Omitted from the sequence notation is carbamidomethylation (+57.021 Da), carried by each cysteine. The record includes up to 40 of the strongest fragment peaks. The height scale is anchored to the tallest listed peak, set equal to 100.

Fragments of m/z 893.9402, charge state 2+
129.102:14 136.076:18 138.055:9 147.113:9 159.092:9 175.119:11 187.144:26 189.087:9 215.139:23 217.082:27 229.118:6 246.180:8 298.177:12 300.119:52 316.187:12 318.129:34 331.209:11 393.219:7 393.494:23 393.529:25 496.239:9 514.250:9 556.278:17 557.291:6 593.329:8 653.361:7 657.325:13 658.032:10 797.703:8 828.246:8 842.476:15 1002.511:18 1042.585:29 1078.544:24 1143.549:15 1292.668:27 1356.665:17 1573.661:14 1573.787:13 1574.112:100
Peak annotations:
- 129.10: y1-H2O
- 136.08: imm(Y)
- 147.11: y1
- 189.09: a2
- 217.08: b2
- 246.18: y2
- 298.18: internal TIT-H2O
- 300.12: b3-H2O
- 316.19: internal TIT
- 318.13: b3
- 393.22: y3
- 514.25: b5-H2O
- 556.28: y4
- 593.33: y5-CH4SO
- 657.33: y5
- 1002.51: b9
- 1078.54: y9-CH4SO
- 1292.67: y11-CH4SO
- 1356.67: y11
Match: SETITIDELQTYM(ox)VK
Chance of being right: 0.98
Modifications: oxidation on M13
Monoisotopic mass: 1785.8706 Da
Neutral mass: 1785.866 Da
Order taken from the database: S1-E2, T5-L9

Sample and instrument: The sample under study is from Schistosoma mansoni. Sample conditions: material: esophageal fragment; time: adult, 45 days after mouse infection. Digestion enzyme: trypsin.